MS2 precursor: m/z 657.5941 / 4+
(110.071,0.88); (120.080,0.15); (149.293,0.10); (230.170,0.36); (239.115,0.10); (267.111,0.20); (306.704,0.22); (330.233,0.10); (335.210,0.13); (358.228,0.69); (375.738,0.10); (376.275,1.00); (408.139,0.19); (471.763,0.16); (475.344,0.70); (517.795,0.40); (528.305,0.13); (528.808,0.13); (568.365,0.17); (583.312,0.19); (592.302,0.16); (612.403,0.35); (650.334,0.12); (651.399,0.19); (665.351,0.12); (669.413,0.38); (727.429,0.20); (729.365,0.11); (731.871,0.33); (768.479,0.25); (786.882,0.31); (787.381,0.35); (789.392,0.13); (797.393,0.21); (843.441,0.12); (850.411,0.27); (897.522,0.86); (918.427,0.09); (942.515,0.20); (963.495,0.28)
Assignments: {"376.275": "y1", "475.344": "y2", "612.403": "y3", "306.704": "y3^2", "727.429": "y4", "942.515": "y6", "471.763": "y6^2", "528.305": "y7^2", "650.334": "y9^2", "731.871": "y10^2", "797.393": "y11^2", "358.228": "b1", "568.365": "b3", "669.413": "b4", "768.479": "b5", "897.522": "b6", "517.795": "b7^2", "583.312": "b8^2", "729.365": "b10^2", "786.882": "b11^2", "651.399": "b4-H2O", "330.233": "a1", "408.139": "internal YED", "110.071": "immonium H", "230.170": "tag ion", "528.808": "y7^2+i", "787.381": "b11^2+i"}
Candidate: (+229.16)-QPLTVEHMYEDISQDHVK(+229.16) 0.99
Formula: C110[13C]8H185N27[15N]2O36S
Monoisotopic mass: 2626.3467 Da
Precursor error: +0.2 ppm
Matched intensity: 83%
Bonds covered: 15 of 17
Observed mass: 2626.347 Da
Residues whose order the peaks leave open: P2-L3, S13-Q14

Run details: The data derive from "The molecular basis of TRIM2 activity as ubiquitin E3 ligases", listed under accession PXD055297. The study covers Homo sapiens and Mus musculus. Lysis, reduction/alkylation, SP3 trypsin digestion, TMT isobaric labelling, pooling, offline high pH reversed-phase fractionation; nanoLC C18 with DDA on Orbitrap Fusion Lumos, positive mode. Sample details: method: TMT isobaric labelling, high pH reversed-phase fractionation, nanoLC-MS/MS DDA; fraction: fraction 10. Proteolytic enzyme: trypsin. Fragmentation used: HCD.